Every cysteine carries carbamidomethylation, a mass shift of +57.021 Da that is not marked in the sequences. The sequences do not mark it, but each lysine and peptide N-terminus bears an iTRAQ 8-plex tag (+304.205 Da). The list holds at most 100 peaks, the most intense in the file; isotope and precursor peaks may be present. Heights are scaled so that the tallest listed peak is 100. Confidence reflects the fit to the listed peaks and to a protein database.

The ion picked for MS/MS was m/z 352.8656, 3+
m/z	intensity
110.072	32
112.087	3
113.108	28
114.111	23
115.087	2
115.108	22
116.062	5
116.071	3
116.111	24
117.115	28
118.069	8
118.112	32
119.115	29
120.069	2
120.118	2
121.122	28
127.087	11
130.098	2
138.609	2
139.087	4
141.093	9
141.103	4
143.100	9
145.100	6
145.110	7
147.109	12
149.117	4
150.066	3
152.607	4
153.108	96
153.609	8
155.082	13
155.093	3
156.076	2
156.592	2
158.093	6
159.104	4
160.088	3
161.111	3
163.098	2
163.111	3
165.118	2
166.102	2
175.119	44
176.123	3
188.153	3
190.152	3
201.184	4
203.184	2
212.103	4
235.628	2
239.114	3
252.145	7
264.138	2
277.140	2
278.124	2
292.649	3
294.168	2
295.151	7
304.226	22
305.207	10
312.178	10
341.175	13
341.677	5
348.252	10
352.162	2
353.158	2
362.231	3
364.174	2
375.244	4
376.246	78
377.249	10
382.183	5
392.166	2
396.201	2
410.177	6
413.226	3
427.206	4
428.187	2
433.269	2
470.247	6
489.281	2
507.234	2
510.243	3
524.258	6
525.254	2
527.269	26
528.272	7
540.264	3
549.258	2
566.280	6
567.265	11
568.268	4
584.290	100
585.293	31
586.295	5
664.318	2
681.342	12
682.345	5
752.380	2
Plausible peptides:
#1 APGGGTHR	very strong, 99%
Mods: only the fixed ones
Monoisotopic mass: 1055.5779 Da
Error: -2.8 ppm
Intensity explained: 69%
Bonds covered: 7 of 7
Stretches of unproven order: none
Annotation:
  175.119 y1
  312.178 y2
  156.592 y2^2
  413.226 y3
  470.247 y4
  235.628 y4^2
  527.269 y5
  264.138 y5^2
  584.290 y6
  292.649 y6^2
  681.342 y7
  341.175 y7^2
  376.246 b1
  158.093 y1-17
  294.168 y2-18
  295.151 y2-17
  396.201 y3-17
  510.243 y5-17
  566.280 y6-18
  567.265 y6-17
  664.318 y7-17
  348.252 a1
  127.087 internal PG-28
  155.082 internal PG
  212.103 internal PGG
  239.114 internal TH
  353.158 internal GGTH
  507.234 internal PGGGTH
  110.072 H immonium
  112.087 R-17 immonium
  113.108 reporter ion
  114.111 reporter ion
  115.108 reporter ion
  116.111 reporter ion
  117.115 reporter ion
  118.112 reporter ion
  119.115 reporter ion
  120.118 reporter ion
  121.122 reporter ion
  176.123 y1 M+1
  341.677 y7^2 M+1
  377.249 b1 M+1
  528.272 y5 M+1
  568.268 y6-17 M+1
  585.293 y6 M+1
  586.295 y6 M+2
  682.345 y7 M+1

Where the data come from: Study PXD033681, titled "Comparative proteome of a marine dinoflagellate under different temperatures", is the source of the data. Biological source: Prorocentrum donghaiense. The study asks how temperature changes the proteome of the marine dinoflagellate Prorocentrum donghaiense. Cultures were acclimated semi-continuously at 19, 22, 25 and 28 °C, and two biological replicates per temperature were combined in one iTRAQ 8-plex set that was fractionated before LC-MS/MS. Recorded for this sample: material: cells; medium: K medium in filtered seawater (30 psu); itraq mix: 19, 22, 25 and 28 °C, two biological replicates each. Proteolysis: trypsin. Fragmentation: HCD; instrument: Q Exactive.